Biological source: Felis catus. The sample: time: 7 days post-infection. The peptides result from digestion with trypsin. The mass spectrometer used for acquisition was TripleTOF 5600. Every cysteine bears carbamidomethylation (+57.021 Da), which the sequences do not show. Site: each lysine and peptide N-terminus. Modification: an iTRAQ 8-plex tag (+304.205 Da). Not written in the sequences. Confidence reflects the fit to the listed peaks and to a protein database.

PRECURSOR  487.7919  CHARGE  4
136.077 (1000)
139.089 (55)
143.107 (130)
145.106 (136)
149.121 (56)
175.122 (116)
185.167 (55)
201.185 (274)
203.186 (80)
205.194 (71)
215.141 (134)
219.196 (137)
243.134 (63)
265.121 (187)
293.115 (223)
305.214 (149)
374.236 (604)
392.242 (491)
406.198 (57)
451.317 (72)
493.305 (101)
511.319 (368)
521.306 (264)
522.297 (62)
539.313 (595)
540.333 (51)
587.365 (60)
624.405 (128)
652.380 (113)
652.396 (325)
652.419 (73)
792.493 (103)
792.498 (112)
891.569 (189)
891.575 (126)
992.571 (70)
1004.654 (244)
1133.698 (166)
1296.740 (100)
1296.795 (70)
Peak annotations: 175.12 is y1, 792.50 is y4, 891.57 is y5, 1004.65 is y6, 1133.70 is y7, 1296.74 is y8, 392.24 is b1, 539.31 is b2, 652.40 is b3, 521.31 is b2-H2O, 511.32 is a2, 624.41 is a3, 215.14 is int(EI-CO), 243.13 is int(EI), 293.12 is int(YE), 406.20 is int(LYE), 136.08 is imm Y, 305.21 is intact tag
Possible sequences: {"SFLYEIVANKR": "99%"}
Calculated monoisotopic mass: 1947.1403 Da; Backbone bonds with an ion: 8 of 10; Source protein: Deoxynucleoside triphosphate triphosphohydrolase SAMHD1 (SAMHD1, A0ABI8AJ15); Protein positions: 295-305; Precursor neutral mass: 1947.138 Da; Stretches of unproven order: A8-K10